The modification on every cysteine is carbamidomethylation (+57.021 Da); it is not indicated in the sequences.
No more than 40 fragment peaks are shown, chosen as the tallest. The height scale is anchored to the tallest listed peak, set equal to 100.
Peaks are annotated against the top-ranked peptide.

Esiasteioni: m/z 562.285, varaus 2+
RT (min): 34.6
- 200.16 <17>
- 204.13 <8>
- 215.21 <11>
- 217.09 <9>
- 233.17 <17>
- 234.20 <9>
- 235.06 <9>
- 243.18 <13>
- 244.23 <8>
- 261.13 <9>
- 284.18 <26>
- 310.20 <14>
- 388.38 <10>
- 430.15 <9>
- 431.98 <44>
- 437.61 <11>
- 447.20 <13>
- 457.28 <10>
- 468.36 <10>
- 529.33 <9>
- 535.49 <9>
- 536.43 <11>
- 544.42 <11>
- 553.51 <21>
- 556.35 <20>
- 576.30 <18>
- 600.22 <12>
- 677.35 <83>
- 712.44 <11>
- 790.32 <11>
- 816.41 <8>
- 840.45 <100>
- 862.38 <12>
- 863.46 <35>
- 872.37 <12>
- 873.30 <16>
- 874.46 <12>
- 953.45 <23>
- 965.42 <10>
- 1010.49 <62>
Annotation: y2 204.13 | y5 576.30 | y6 677.35 | y7 840.45 | y8 953.45 | y9 1010.49 | b3 284.18 | y4-NH3 430.15 | y4 or b4 447.20 | prec-H2O 2+ 553.51
Top hit: LGLYTENEGK [confident, 99%]
Chemical formula: C49H78N12O18
Share of listed intensity explained: 48%
Backbone bonds with an ion: 6 of 9
Species: Mus musculus
Precursor neutral mass: 1122.555 Da
Order taken from the database: E6-E8, G9-K10

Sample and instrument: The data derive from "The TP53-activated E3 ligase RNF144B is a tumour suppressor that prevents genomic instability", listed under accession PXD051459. The sample comes from Mus musculus. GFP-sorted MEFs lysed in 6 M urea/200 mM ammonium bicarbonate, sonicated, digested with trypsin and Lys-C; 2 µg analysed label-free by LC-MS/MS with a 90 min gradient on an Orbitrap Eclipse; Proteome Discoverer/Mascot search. Conditions of this sample: material: oncogene-expressing (E1A, HRas G12V) mouse embryonic fibroblasts; genotype: control shRNA (Renilla); medium: DMEM with 10% FBS. The protein sample was treated with trypsin for digestion. The peptide ions were fragmented by HCD; the mass spectrometer was Orbitrap Eclipse. Fragment tolerance: 0.5 m/z.